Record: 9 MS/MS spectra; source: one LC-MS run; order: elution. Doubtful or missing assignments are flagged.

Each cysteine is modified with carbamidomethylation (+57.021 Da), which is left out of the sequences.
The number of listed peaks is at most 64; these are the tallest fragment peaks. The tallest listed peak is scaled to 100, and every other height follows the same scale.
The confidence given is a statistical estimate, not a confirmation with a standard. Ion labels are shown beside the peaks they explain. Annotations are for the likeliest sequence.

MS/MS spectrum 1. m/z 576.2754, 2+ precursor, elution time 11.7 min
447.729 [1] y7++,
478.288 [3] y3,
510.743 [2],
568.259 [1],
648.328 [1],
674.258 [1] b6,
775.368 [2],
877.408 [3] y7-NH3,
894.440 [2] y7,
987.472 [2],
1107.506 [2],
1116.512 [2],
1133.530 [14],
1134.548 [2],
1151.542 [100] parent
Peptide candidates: {"EQTEADFRR": 0.90}

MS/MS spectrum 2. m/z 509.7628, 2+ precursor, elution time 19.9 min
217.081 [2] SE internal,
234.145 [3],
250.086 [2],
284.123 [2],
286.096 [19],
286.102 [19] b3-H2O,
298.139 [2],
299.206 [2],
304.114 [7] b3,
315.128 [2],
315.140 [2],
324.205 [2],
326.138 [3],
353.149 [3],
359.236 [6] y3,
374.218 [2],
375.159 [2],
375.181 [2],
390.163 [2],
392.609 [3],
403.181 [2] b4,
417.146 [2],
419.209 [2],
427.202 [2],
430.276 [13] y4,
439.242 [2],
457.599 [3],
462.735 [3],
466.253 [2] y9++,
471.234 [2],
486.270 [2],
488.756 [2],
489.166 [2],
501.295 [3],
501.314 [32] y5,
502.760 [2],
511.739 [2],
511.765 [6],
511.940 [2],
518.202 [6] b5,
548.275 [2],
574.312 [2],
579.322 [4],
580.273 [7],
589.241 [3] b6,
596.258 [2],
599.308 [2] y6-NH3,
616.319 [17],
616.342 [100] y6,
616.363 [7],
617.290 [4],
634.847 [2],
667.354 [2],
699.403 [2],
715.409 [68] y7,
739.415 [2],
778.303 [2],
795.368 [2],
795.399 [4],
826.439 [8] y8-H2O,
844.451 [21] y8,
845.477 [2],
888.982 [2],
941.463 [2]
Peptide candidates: {"SSEVDAAALR": 0.99}

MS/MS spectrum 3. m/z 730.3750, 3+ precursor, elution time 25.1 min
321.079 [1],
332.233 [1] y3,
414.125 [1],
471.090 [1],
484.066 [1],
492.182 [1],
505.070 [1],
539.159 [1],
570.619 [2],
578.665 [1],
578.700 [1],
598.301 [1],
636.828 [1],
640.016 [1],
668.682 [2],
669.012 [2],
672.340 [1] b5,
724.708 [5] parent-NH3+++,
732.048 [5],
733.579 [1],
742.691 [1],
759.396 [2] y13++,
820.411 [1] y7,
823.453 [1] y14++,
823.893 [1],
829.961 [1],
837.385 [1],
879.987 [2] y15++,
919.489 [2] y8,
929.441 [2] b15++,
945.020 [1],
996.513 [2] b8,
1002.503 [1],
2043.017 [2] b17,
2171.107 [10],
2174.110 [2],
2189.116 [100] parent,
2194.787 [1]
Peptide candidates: {"WDEIKPQVHHVEFPDGKK": 0.90}

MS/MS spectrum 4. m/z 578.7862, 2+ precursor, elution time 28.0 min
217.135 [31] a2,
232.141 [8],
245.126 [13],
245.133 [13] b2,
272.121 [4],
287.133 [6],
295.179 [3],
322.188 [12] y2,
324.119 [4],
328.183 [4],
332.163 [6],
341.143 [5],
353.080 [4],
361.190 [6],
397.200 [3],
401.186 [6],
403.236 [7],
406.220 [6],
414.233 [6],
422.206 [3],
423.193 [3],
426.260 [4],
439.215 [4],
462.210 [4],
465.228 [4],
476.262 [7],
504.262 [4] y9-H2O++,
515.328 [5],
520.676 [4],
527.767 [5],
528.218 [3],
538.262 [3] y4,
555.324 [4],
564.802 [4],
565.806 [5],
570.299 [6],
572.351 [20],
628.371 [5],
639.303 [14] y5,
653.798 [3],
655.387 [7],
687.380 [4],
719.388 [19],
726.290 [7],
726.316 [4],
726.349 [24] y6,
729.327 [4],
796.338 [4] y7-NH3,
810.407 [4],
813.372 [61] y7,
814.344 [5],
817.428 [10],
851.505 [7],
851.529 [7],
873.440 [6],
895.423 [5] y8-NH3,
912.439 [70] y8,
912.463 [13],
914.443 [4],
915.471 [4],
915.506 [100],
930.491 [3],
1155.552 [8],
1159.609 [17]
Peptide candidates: {"MIVSSTTDFR": 0.99}

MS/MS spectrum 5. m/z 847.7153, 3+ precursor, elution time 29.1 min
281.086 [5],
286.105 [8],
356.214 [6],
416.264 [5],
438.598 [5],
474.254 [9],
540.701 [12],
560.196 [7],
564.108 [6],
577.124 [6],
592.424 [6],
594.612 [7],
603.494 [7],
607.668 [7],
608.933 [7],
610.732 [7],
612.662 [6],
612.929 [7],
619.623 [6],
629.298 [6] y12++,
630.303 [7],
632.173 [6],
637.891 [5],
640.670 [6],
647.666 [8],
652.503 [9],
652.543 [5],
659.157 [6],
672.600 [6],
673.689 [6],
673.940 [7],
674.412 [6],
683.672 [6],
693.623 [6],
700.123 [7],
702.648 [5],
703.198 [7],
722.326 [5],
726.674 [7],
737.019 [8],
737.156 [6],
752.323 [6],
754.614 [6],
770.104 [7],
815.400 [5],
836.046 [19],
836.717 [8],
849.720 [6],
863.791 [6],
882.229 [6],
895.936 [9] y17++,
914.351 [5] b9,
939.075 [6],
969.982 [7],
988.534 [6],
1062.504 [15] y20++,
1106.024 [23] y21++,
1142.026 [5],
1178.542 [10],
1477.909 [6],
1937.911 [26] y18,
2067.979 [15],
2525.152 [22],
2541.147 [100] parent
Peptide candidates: {"GEGSSGEFYSIAVTNGHQQADTGTK": 0.90}

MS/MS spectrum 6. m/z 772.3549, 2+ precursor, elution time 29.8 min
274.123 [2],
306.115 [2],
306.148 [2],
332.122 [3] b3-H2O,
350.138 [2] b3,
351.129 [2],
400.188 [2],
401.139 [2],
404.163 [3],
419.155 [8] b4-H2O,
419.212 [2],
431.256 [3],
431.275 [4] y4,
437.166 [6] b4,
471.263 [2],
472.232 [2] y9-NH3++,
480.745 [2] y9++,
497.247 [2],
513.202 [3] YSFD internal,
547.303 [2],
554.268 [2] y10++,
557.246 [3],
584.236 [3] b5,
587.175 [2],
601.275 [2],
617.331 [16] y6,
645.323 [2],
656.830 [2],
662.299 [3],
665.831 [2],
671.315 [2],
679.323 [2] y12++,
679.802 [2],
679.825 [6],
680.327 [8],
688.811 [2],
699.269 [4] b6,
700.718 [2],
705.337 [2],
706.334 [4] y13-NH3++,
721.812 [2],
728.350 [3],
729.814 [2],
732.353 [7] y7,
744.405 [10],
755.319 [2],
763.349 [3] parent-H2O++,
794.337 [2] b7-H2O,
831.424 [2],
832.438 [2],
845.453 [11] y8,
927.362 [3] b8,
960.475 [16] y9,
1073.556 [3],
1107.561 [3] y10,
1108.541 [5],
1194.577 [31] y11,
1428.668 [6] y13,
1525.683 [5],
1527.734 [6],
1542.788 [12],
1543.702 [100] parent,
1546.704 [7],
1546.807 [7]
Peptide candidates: {"DAYSFDLDADGARK": 0.99}

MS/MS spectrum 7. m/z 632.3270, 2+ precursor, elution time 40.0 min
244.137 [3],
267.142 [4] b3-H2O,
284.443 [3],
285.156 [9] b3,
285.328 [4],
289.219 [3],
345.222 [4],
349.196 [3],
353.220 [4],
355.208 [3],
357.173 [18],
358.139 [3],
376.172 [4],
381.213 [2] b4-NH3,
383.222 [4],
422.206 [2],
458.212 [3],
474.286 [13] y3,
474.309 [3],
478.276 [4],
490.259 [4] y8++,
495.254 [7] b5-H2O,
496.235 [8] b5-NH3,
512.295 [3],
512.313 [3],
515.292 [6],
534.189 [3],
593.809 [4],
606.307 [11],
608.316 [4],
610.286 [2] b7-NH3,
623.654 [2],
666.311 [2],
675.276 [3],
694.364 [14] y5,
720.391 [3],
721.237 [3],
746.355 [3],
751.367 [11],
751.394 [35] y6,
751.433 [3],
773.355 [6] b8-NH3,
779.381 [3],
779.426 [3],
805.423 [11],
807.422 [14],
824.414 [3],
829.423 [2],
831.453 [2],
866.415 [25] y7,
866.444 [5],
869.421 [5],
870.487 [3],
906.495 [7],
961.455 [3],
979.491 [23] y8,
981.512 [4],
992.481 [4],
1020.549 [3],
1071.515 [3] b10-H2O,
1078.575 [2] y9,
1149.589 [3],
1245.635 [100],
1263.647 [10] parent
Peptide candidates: {"QGVIDGGYWLR": 0.99}

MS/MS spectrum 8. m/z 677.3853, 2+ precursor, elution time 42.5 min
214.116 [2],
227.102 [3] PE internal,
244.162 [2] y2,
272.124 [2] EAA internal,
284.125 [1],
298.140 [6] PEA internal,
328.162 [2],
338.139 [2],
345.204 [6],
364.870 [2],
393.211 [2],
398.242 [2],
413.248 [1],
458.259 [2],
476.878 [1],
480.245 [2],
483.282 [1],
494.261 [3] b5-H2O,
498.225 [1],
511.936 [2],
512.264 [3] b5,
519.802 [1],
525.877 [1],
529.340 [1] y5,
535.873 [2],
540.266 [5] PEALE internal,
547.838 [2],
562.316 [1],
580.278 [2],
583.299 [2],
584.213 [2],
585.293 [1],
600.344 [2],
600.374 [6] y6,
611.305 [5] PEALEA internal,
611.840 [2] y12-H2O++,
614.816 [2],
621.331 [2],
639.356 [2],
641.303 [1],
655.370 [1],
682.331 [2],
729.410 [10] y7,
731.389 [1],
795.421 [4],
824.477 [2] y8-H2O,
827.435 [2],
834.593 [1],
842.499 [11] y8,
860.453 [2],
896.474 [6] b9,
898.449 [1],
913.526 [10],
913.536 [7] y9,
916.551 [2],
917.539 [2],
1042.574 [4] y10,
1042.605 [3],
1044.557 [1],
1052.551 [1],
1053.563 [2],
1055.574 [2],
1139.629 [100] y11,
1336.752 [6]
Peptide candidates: {"ITPEALEAAITPK": 0.99}

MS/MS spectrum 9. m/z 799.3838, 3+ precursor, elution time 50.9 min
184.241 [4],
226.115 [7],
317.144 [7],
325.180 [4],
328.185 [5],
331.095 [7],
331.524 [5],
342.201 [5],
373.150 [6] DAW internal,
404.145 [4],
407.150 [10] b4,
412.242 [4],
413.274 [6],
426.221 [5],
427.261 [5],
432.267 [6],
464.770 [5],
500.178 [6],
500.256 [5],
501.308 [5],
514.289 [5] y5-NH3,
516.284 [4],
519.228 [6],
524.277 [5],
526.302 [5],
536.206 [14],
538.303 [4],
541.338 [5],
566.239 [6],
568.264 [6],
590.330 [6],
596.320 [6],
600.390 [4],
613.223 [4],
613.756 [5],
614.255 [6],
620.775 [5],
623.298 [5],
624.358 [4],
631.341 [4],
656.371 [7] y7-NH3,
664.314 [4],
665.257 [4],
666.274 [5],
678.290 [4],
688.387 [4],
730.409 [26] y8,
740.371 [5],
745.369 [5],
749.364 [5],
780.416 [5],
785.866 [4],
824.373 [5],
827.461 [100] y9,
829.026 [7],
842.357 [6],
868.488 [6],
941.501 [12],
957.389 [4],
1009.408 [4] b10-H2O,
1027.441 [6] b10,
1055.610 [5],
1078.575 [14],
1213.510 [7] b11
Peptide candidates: {"YGDAGTIYDAWEQVPGAALAEAK": 0.60}

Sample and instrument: Origin (species): Caulobacter vibrioides NA1000. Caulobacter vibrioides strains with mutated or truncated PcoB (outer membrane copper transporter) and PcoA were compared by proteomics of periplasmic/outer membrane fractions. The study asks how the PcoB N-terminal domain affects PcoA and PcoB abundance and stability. Sample details: strain: NA1000; medium: PYE. Digestion protease: trypsin. MS used: timsTOF Pro.